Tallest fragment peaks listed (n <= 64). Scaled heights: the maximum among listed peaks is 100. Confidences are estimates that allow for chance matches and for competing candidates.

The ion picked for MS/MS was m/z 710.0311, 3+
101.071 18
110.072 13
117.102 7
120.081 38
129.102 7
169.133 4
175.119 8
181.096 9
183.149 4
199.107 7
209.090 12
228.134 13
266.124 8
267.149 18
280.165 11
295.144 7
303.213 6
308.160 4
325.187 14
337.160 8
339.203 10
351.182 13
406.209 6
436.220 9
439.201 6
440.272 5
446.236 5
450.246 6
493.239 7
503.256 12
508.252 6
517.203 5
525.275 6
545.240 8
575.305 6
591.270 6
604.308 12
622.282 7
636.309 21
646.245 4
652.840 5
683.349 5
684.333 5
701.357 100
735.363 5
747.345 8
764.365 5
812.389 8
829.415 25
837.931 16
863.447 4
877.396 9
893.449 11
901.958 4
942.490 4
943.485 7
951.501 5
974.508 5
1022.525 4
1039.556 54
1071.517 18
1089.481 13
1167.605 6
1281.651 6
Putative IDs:
- EPVQGEIAHQPLQPTGPSSR, firm
Modifications: none
Formula: C91H146N28O31
Theoretical neutral mass: 2127.0709 Da
Organism: Mus musculus
Neutral mass: 2127.071 Da
Order not shown by the fragments: E1-P2, G5-A8, P17-S19
Assignments:
101.071 imm. Q
110.072 imm. H
175.119 y1
199.107 a2
209.090 b2-H2O
228.134 internal-VQ
266.124 internal-HQ
308.160 b3-H2O
325.187 internal-PVQ
337.160 internal-AHQ
339.203 internal-QPL
351.182 y7 2+
406.209 y8-H2O 2+
436.220 b4-H2O
446.236 y4
450.246 internal-IAHQ
493.239 b5-H2O
503.256 y5
575.305 y11-H2O 2+
604.308 y6
622.282 b6-H2O
652.840 y12 2+
683.349 y7-H2O
684.333 y7-NH3
701.357 y7
735.363 b7-H2O
812.389 y8-NH3
829.415 y8
837.931 y16 2+
893.449 y17-NH3 2+
901.958 y17 2+
942.490 y9
951.501 y18 2+
1022.525 y10-NH3
1039.556 y10
1071.517 b10-H2O
1167.605 y11
1281.651 b12-H2O

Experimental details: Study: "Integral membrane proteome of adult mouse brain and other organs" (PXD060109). Source organism: Mus musculus. Sample details: genotype: wild type; material: heart; extract: integral membrane fraction (carbonate-extracted); time: adult. The peptides come from proteins digested with trypsin.